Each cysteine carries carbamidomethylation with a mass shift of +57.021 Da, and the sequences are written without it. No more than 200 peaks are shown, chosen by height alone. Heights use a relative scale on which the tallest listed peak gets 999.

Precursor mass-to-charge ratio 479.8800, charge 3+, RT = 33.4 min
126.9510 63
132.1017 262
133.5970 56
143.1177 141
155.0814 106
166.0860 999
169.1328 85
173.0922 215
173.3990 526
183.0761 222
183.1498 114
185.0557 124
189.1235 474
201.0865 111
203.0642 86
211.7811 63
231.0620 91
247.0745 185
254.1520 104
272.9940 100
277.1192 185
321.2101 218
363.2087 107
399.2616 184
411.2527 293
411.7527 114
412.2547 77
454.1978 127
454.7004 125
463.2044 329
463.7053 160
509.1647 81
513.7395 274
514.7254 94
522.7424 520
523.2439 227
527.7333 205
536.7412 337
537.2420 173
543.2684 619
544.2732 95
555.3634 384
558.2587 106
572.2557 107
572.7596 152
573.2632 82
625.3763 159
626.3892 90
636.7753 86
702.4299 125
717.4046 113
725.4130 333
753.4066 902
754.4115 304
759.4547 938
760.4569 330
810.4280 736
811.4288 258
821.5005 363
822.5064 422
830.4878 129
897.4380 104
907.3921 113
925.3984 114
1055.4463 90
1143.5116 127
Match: MDFVHHGTFAEF
Estimated confidence: 0.99
Modified residues: none
Chemical formula: C67H88N16O18S
Backbone bonds with an ion: 6 of 11
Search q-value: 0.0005
Protein match: Zinc-type alcohol dehydrogenase-like protein (FEAC_15920, A0A0D8FTQ5)
Location: 93-104
Taxon: Ferrimicrobium acidiphilum
Neutral mass: 1436.618 Da
Cleavage: one end was not made by the enzyme
Marked peaks: [(166.0860, "y(1)"), (247.0745, "b(2)"), (277.1192, "y(2)-H2O"), (454.1978, "b(8)-H2O 2+"), (454.7004, "b(8)-H2O 2+ M+1"), (463.2044, "b(8) 2+"), (463.7053, "b(8) 2+ M+1"), (513.7395, "y(9)-H2O 2+"), (522.7424, "y(9) 2+"), (523.2439, "y(9) 2+ M+1"), (527.7333, "b(9)-H2O 2+"), (536.7412, "b(9) 2+"), (537.2420, "b(9) 2+ M+1"), (572.2557, "b(10) 2+"), (572.7596, "b(10) 2+ M+1"), (573.2632, "b(10) 2+ M+2"), (636.7753, "b(11) 2+"), (907.3921, "b(8)-H2O"), (925.3984, "b(8)"), (1143.5116, "b(10)")]

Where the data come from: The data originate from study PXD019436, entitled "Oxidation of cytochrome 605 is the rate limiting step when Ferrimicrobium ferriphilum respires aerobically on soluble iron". Derived from Ferrimicrobium acidiphilum DSM 19497. Experimental condition: run type: fraction series; strain: DSM 19497; material: cells; fraction: basic reverse phase fraction 10. Protease: trypsin. Spectra were acquired by HCD fragmentation; the instrument was Orbitrap Fusion.